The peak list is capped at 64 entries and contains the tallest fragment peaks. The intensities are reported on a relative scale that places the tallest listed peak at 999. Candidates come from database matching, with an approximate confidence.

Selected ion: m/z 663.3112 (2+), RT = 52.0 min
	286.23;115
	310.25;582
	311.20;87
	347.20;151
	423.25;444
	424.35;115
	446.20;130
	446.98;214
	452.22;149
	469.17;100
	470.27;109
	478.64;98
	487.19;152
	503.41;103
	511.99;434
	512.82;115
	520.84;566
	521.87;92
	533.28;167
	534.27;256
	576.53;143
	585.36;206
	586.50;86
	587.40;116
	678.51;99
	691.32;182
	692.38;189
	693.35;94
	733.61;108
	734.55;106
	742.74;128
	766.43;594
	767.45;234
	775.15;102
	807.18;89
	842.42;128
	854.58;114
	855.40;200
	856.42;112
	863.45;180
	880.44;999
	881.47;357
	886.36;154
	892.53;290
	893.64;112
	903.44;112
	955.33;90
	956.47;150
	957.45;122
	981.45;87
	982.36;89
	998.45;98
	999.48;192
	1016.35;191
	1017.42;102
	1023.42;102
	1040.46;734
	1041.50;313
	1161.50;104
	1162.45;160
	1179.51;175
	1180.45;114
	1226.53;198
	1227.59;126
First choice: VGEC(+57.02)NTNQLYK, probability 0.99
Modifications: carbamidomethylation on C4 | Elemental formula: C55H88N16O20S | Calculated monoisotopic mass: 1324.6082 Da | Precursor mass error: -0.2 ppm | Explained intensity: 62% | Measured neutral mass: 1324.608 Da | Order not shown by the fragments: T6-Q8
Labelled peaks:
- y7, 880.44
- y8, 1040.46
- y6, 766.43
- y2, 310.25
- y8^2, 520.84
- y3, 423.25
- y7 13C, 881.47
- y8 13C, 1041.50
- y4-NH3, 534.27
- y6 13C, 767.45
- y9^2, 585.36
- y10, 1226.53
- b9-NH3, 999.48
- b9, 1016.35
- y7-NH3, 863.45
- b10, 1179.51
- y4-H2O, 533.28
- b10-NH3, 1162.45
- b8-NH3, 886.36
- b4, 446.20
- y10 13C, 1227.59
- b3, 286.23
- y3 13C, 424.35
- b10 13C, 1180.45
- b8, 903.44
- b10-H2O, 1161.50
- y8-NH3, 1023.42
- b9 13C, 1017.42
- b9-H2O, 998.45

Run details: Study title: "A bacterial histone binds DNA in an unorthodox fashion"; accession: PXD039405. The sample: organism: Bdellovibrio bacteriovorus; material: cells; extract: sucrose gradient top fraction (soluble cytosolic proteins); method: LTQ Orbitrap Velos, CID, 120 min stepped gradient. Cleavage enzyme: trypsin. Spectra were acquired by CID fragmentation. Expect fragment mass errors of up to 0.5 m/z.